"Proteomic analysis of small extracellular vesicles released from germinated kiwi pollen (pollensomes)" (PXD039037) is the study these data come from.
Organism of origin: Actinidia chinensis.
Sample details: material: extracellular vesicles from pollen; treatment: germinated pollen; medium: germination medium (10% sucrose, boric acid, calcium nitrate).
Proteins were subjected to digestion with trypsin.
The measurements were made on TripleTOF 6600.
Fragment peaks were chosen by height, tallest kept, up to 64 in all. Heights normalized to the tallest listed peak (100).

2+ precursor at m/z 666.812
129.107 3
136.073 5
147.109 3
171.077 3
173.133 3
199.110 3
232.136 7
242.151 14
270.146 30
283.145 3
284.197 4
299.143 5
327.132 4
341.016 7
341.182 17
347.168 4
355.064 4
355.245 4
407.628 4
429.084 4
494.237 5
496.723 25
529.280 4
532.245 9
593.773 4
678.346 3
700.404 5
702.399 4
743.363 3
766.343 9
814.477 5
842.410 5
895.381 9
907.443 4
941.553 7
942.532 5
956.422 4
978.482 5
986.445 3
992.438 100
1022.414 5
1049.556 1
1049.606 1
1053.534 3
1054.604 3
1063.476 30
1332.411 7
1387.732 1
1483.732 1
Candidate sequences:
  (ac)-AGVAPEGSQFDGR (very strong, 99%)
Molecular formula: C56H85N17O21
Matched intensity: 67%
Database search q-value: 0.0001
Source protein: RNA helicase (CEY00_Acc29499, A0A2R6PD26)
Protein positions: 2-14
Neutral mass: 1331.609 Da
Order taken from the database: A1-G2, G7-Q9, G12-R13
Peaks accounted for: {"y2 +GR": 232.136, "y3 +D": 347.168, "y4 +F": 494.237, "y7 +GSQ": 766.343, "y8 +E": 895.381, "y9 +P": 992.438, "y9 2+": 496.723, "y10 +A": 1063.476, "y10 2+": 532.245, "b2 +(ac)-AG": 171.077, "b3 +V": 270.146, "b4 +A": 341.182, "b10": 986.445, "a3": 242.151}